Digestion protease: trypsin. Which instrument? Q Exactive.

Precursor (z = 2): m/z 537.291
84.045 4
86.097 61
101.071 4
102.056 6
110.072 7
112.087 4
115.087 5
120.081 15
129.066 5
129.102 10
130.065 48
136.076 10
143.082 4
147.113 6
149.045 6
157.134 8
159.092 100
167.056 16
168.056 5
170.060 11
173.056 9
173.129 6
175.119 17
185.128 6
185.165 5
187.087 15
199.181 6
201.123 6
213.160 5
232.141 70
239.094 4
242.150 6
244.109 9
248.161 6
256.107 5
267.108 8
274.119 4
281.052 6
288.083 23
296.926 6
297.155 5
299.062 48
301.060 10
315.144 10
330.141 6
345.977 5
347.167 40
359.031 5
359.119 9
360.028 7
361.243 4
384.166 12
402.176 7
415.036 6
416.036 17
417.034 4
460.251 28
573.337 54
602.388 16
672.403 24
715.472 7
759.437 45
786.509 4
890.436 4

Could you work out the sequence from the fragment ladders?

Precursor m/z = 537.291, charge = 2+, neutral mass = 1072.567 Da.

y-ion ladder, read starting at the C-terminus, from H2O plus a proton (19.018):
y1 175.119: +156.101 = R
y2 232.141: +57.022 = G
y3 347.167: +115.026 = maybe D
y4 460.251: +113.084 = L/I
y5 573.337: +113.086 = L/I
y6 672.403: +99.066 = V
y7 759.437: +87.034 = S
Last y ion to MH+: 314.14 = a gap that fits Q + W (order open)

b series, read from the N-terminus, beginning at a proton (1.007):
b ion 129.066: +128.059 = a gap that fits Q, or A + G (order open)
b ion 315.144: +186.078 = W
b ion 402.176: +87.032 = S

That gives [128.059]WSVLL[115.026]GR; these steps do not settle the rest. I and L are not distinguished.

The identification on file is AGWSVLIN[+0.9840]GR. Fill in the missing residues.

- AG: calculated 128.059, observed 128.059
- N[+0.9840]: calculated 115.027, observed 115.026
Peptide mass: 1072.567 Da (calculated).

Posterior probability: 99%
What each peak is:
175.119	y(1)
232.141	y(2)
347.167	y(3)
460.251	y(4)
573.337	y(5)
672.403	y(6)
759.437	y(7)
129.066	b(2)
315.144	b(3)
402.176	b(4)
330.141	y(3)-NH3
384.166	b(4)-H2O
101.071	a(2)
173.056	internal N[+0.9840]G
185.165	internal VL-CO
213.160	internal VL
244.109	internal GW
256.107	internal WS-H2O
274.119	internal WS
86.097	imm(L/I)
112.087	imm(R-NH3)
159.092	imm(W)